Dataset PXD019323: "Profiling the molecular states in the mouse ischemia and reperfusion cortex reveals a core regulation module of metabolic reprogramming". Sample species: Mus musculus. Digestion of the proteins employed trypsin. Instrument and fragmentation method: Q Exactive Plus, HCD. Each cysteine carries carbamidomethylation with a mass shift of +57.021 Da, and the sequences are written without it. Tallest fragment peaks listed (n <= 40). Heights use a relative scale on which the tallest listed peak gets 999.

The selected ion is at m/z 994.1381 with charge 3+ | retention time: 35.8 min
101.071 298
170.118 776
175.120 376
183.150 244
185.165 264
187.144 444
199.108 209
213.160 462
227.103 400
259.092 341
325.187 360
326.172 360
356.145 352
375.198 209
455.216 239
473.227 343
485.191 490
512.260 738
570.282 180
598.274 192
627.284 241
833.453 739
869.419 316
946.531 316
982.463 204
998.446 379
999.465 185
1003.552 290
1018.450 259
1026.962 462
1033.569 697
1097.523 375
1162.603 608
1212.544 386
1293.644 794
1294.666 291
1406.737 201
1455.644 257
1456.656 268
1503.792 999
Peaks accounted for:
101.071: immonium Q
175.120: y1
187.144: a2
325.187: b3-18
326.172: b3-17
356.145: PEE internal
375.198: y3
455.216: K[hydroxyisobutyryl]EE-18 internal
473.227: K[hydroxyisobutyryl]EE internal
485.191: PEEE internal
512.260: y4
598.274: y10-17^2
627.284: y5
869.419: y7
998.446: y8
1018.450: y17-17^2
1026.962: y17^2
1097.523: y9
1212.544: y10
1455.644: y12
1456.656: y12 13C
Likeliest peptide: LTQK[hydroxyisobutyryl]EEIPEEELNEDVEEIDHAER
Certainty: possible
Neutral mass: 2979.392 Da